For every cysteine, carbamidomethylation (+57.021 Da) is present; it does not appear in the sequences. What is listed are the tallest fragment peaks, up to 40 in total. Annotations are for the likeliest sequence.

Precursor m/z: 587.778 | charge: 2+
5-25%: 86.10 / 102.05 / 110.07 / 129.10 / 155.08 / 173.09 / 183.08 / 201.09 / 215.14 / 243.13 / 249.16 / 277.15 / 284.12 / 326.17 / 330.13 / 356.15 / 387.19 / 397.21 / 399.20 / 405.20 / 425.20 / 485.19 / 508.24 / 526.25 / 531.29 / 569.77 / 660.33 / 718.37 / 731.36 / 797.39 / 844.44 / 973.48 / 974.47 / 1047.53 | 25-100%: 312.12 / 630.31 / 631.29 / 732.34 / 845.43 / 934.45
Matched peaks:
86.10  immonium L/I
102.05  a1
129.10  y1-H2O
173.09  a2
183.08  b2-H2O
201.09  b2
215.14  int LT
243.13  int EL
312.12  b3-H2O
330.13  b3
356.15  int PEQ[Deamidated]
387.19  y3-H2O
405.20  y3
425.20  b4-H2O
485.19  int PEQ[Deamidated]E
526.25  b5-H2O
631.29  y5
732.34  y6
845.43  y7
974.47  y8
Sequence: EAELTPEQ[Deamidated]EK (95%)
Modified residues: deamidation on Q8; Molecular formula: C49H79N11O22; Theoretical neutral mass: 1173.5401 Da; Cleavages seen: 5 of 9; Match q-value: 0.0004; Precursor neutral mass: 1173.541 Da

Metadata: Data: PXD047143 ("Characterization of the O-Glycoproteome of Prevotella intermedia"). Sample organism: Prevotella intermedia ATCC 25611 = DSM 20706. Conditions of this sample: strain: ATCC 25611. Peptides were produced with trypsin as the protease. The instrument was Orbitrap Fusion Lumos.